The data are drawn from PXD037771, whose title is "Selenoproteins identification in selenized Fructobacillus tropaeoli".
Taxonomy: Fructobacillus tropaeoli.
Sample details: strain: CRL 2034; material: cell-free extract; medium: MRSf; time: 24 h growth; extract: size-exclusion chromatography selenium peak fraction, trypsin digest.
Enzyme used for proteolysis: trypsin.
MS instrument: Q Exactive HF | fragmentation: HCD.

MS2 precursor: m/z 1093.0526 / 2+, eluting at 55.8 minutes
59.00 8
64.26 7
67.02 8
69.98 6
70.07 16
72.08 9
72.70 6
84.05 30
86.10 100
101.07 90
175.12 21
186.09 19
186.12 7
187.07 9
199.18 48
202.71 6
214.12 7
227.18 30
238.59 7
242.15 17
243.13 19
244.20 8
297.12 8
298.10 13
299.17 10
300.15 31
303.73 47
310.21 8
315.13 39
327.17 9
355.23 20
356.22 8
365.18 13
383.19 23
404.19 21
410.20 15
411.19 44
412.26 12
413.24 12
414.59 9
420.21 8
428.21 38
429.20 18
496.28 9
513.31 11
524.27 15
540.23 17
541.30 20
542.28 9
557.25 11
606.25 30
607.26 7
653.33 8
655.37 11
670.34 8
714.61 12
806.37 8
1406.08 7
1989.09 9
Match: LLQGELEPTEGVISISDNDR
ID confidence: highly likely
Chemical formula: C92H153N25O36
Theoretical neutral mass: 2184.0910 Da
Precursor mass error: -0.2 ppm
Cleavages seen: 8 of 19
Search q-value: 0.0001
Species: Fructobacillus tropaeoli
Fragment assignments:
86.10  Imm-L/I
101.07  Imm-Q
199.18  a2
315.13  internal-QGE
428.21  internal-LQGE
300.15  internal-GEL
227.18  b2
606.25  y5
84.05  Imm-E-H2O
175.12  y1
404.19  y3
355.23  b3
541.30  b5
70.07  Imm-P
524.27  b5-NH3
412.26  b4
513.31  a5
299.17  internal-LQG
72.08  Imm-V
806.37  y7
297.12  internal-QGE-H2O